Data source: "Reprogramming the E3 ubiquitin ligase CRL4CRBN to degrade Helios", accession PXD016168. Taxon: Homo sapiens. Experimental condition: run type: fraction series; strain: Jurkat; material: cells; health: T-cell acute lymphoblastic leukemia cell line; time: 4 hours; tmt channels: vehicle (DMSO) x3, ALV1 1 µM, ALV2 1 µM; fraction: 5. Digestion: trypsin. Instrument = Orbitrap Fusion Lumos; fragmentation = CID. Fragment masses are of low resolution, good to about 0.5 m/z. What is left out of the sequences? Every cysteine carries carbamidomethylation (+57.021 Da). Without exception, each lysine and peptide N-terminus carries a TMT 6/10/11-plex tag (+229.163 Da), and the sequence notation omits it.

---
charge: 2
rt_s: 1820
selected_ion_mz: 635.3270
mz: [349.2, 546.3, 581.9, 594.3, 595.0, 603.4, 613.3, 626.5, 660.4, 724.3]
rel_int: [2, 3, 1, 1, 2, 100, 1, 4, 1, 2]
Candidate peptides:
1) FM[+15.9949]AEVGTNR (strong, 90%)
PTMs: oxidation on M2
Formula: C51[13C]4H89N14[15N]O17S
Precursor error: +0.7 ppm
Bond coverage: 1 of 8
Precursor neutral mass: 1268.639 Da
Stretches of unproven order: F1-E4, V5-R9
Fragment annotation:
- precursor-H2O^2+, 626.5
- y(5), 546.3
- b(4), 724.3